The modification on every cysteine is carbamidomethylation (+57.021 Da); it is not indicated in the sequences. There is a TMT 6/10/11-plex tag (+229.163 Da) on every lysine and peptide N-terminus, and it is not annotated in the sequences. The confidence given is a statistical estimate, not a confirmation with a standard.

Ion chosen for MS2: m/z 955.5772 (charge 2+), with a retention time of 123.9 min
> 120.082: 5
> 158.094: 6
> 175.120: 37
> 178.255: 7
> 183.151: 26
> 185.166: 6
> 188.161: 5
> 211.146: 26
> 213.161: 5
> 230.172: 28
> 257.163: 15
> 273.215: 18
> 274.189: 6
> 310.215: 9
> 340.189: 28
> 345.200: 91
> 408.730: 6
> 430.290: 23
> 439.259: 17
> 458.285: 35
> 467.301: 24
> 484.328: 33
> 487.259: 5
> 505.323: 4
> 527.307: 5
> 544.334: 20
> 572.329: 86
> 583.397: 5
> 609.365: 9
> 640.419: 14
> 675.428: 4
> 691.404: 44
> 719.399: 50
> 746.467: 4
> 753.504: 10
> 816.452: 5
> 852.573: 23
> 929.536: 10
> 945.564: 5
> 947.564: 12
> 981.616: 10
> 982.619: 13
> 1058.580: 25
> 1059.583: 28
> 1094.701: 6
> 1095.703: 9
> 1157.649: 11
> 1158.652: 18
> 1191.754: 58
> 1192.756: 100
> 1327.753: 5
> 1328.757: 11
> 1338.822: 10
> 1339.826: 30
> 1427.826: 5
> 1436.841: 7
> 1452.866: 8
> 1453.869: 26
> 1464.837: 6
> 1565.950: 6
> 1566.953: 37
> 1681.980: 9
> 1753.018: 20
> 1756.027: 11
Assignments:
y1: 175.120
y2: 274.189
y4: 484.328
y5: 583.397
y6: 640.419
y7: 753.504
y8: 852.573
y9: 981.616
y10: 1094.701
y11: 1191.754
y12: 1338.822
y13: 1452.866
y14: 1565.950
b1: 345.200
b2: 458.285
b3: 572.329
b4: 719.399
b5: 816.452
b6: 929.536
b7: 1058.580
b8: 1157.649
b10: 1327.753
y1-NH3: 158.094
y2-NH3: 257.163
y4-NH3: 467.301
a2: 430.290
a3: 544.334
a4: 691.404
internal PI-CO: 183.151
internal VI-CO: 185.166
internal PI: 211.146
internal VI: 213.161
internal VPI: 310.215
internal PIE: 340.189
internal PIEV: 439.259
internal FPIE: 487.259
internal PIEVIG: 609.365
Imm-F: 120.082
whole tag: 230.172
b7 13C: 1059.583
Proposed sequence: DLNFPIEVIGVPIVR
Confidence: high, 99%
Modified residues: only the fixed ones
Formula: C87[13C]4H149N20[15N]O23
Precursor mass error: +8.3 ppm
Intensity explained: 70%
Bond coverage: 13 of 14
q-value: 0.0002
Protein's organism: Desulfitobacterium hafniense
Order taken from the database: P12-I13

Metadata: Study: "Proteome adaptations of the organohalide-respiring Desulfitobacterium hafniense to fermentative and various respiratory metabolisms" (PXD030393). Sample origin: Desulfitobacterium hafniense DCB-2. Experimental condition: strain: DCB-2; material: cells; extract: OFF-Gel peptide fraction; fraction: 01. The proteins were cleaved with trypsin. The spectra come from Orbitrap Fusion Lumos, and fragmentation was by HCD.